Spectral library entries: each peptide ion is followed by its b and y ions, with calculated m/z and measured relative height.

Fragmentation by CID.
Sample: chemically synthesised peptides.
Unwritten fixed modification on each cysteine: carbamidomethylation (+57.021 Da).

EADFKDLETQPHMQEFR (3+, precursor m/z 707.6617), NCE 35
• 201.087 : 1 (b2)
• 226.119 : 5 (y3^2)
• 290.148 : 2 (y4^2)
• 296.142 : 1 (b5^2)
• 316.114 : 5 (b3)
• 322.187 : 66 (y2)
• 353.656 : 5 (b6^2)
• 355.668 : 2 (y5^2)
• 410.198 : 4 (b7^2)
• 424.198 : 7 (y6^2)
• 451.230 : 6 (y3)
• 463.182 : 11 (b4)
• 472.724 : 100 (y7^2)
• 474.719 : 5 (b8^2)
• 525.243 : 6 (b9^2)
• 536.753 : 13 (y8^2)
• 579.289 : 31 (y4)
• 587.277 : 52 (y9^2)
• 589.272 : 6 (b10^2)
• 591.277 : 8 (b5)
• 637.799 : 6 (b11^2)
• 651.798 : 24 (y10^2)
• 710.329 : 7 (y5)
• 765.854 : 77 (y12^2)
• 771.848 : 11 (b13^2)
• 819.388 : 6 (b7)
• 829.901 : 25 (y13^2)
• 835.878 : 6 (b14^2)
• 847.388 : 22 (y6)
• 900.399 : 37 (b15^2)
• 903.436 : 29 (y14^2)
• 944.441 : 96 (y7)
• 948.431 : 25 (b8)
• 960.949 : 29 (y15^2)
• 973.933 : 13 (b16^2)
• 996.468 : 6 (y16^2)
• 1049.479 : 5 (b9)
• 1072.499 : 6 (y8)
• 1173.547 : 6 (y9)
• 1177.537 : 12 (b10)

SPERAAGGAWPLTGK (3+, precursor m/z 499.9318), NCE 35
• 185.092 : 3 (b2)
• 204.134 : 1 (y2)
• 258.163 : 19 (y5^2)
• 271.140 : 3 (b5^2)
• 305.182 : 5 (y3)
• 306.659 : 9 (b6^2)
• 314.135 : 1 (b3)
• 335.169 : 2 (b7^2)
• 351.203 : 20 (y6^2)
• 363.680 : 7 (b8^2)
• 386.721 : 6 (y7^2)
• 399.199 : 34 (b9^2)
• 415.232 : 5 (y8^2)
• 418.266 : 5 (y4)
• 443.743 : 10 (y9^2)
• 470.236 : 18 (b4)
• 479.261 : 10 (y10^2)
• 492.238 : 53 (b10^2)
• 514.780 : 2 (y11^2)
• 515.319 : 100 (y5)
• 541.273 : 9 (b5)
• 592.830 : 6 (y12^2)
• 597.307 : 3 (b12^2)
• 612.310 : 11 (b6)
• 647.831 : 5 (b13^2)
• 657.352 : 20 (y13^2)
• 669.331 : 6 (b7)
• 676.341 : 4 (b14^2)
• 701.398 : 36 (y6)
• 705.878 : 7 (y14^2)
• 726.353 : 8 (b8)
• 772.435 : 4 (y7)
• 797.390 : 35 (b9)
• 829.457 : 2 (y8)
• 886.478 : 6 (y9)
• 983.469 : 8 (b10)

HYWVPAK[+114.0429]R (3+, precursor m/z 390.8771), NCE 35
• 293.177 : 100 (y4^2)
• 301.130 : 2 (b2)
• 342.711 : 5 (y5^2)
• 377.687 : 2 (b6^2)
• 417.257 : 5 (y2)
• 487.209 : 4 (b3)
• 488.294 : 8 (y3)
• 585.347 : 34 (y4)
• 586.277 : 39 (b4)

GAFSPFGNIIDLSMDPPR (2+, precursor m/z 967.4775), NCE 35
• 363.166 : 2 (b4)
• 369.224 : 72 (y3)
• 460.219 : 4 (b5)
• 484.251 : 10 (y4)
• 522.263 : 1 (y9^2)
• 578.805 : 2 (y10^2)
• 607.287 : 4 (b6)
• 615.292 : 8 (y5)
• 635.827 : 3 (y11^2)
• 664.309 : 6 (b7)
• 702.324 : 42 (y6)
• 778.352 : 7 (b8)
• 786.398 : 78 (y14^2)
• 815.408 : 20 (y7)
• 829.914 : 28 (y15^2)
• 891.436 : 18 (b9)
• 903.448 : 23 (y16^2)
• 930.435 : 67 (y8)
• 938.967 : 100 (y17^2)
• 1004.520 : 18 (b10)
• 1043.519 : 41 (y9)
• 1119.547 : 13 (b11)
• 1156.603 : 18 (y10)
• 1232.631 : 26 (b12)
• 1270.646 : 10 (y11)
• 1319.663 : 7 (b13)
• 1327.667 : 15 (y12)
• 1450.703 : 4 (b14)
• 1474.736 : 8 (y13)
• 1565.730 : 61 (b15)
• 1571.789 : 31 (y14)
• 1658.821 : 3 (y15)
• 1662.783 : 1 (b16)
• 1805.889 : 1 (y16)

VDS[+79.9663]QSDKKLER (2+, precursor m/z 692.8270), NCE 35
• 304.162 : 4 (y2)
• 382.101 : 3 (b3)
• 394.735 : 2 (y6^2)
• 417.246 : 13 (y3)
• 484.708 : 4 (b8^2)
• 502.280 : 23 (y8^2)
• 510.160 : 1 (b4)
• 541.250 : 3 (b9^2)
• 545.341 : 20 (y4)
• 585.779 : 100 (y9^2)
• 597.192 : 11 (b5)
• 605.771 : 2 (b10^2)
• 673.436 : 69 (y5)
• 712.219 : 9 (b6)
• 788.462 : 6 (y6)
• 840.313 : 8 (b7)
• 875.495 : 7 (y7)
• 968.408 : 1 (b8)
• 1003.553 : 8 (y8)
• 1210.535 : 4 (b10)

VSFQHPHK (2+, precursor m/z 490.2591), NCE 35
• 147.113 : 6 (y1)
• 187.108 : 11 (b2)
• 284.172 : 10 (y2)
• 334.176 : 1 (b3)
• 381.224 : 81 (y3)
• 397.209 : 44 (y6^2)
• 417.206 : 8 (b7^2)
• 440.725 : 100 (y7^2)
• 462.235 : 12 (b4)
• 518.283 : 17 (y4)
• 599.294 : 49 (b5)
• 646.342 : 18 (y5)
• 696.346 : 1 (b6)
• 793.410 : 29 (y6)
• 833.405 : 37 (b7)
• 880.442 : 8 (y7)

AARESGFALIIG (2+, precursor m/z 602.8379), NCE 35
• 189.123 : 4 (y2)
• 302.207 : 2 (y3)
• 452.238 : 14 (b9^2)
• 486.329 : 3 (y5)
• 508.780 : 91 (b10^2)
• 565.322 : 100 (b11^2)
• 719.347 : 2 (b7)
• 790.384 : 3 (b8)
• 903.468 : 18 (b9)
• 1016.552 : 34 (b10)

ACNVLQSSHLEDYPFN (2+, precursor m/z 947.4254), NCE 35
• 377.182 : 29 (y3)
• 445.186 : 1 (b4)
• 540.245 : 8 (y4)
• 558.270 : 1 (b5)
• 655.272 : 2 (y5)
• 686.329 : 2 (b6)
• 759.338 : 2 (b13^2)
• 773.361 : 1 (b7)
• 784.315 : 1 (y6)
• 807.865 : 6 (b14^2)
• 860.393 : 2 (b8)
• 881.399 : 20 (b15^2)
• 897.399 : 1 (y7)
• 911.907 : 2 (y15^2)
• 997.452 : 1 (b9)
• 1110.536 : 3 (b10)
• 1121.490 : 3 (y9)
• 1208.522 : 4 (y10)
• 1239.579 : 13 (b11)
• 1336.580 : 2 (y11)
• 1354.606 : 14 (b12)
• 1449.664 : 2 (y12)
• 1517.669 : 100 (b13)

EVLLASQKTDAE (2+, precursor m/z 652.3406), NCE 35
• 219.098 : 10 (y2)
• 229.118 : 11 (b2)
• 334.124 : 5 (y3)
• 342.202 : 28 (b3)
• 425.201 : 2 (y8^2)
• 435.172 : 6 (y4)
• 455.286 : 20 (b4)
• 481.743 : 9 (y9^2)
• 526.324 : 37 (b5)
• 538.285 : 24 (y10^2)
• 543.295 : 24 (b10^2)
• 563.267 : 29 (y5)
• 578.814 : 55 (b11^2)
• 587.819 : 4 (y11^2)
• 613.356 : 12 (b6)
• 691.326 : 22 (y6)
• 741.414 : 12 (b7)
• 778.358 : 100 (y7)
• 849.395 : 97 (y8)
• 869.509 : 9 (b8)
• 962.479 : 31 (y9)
• 970.557 : 13 (b9)
• 1075.563 : 16 (y10)
• 1085.584 : 24 (b10)
• 1156.621 : 27 (b11)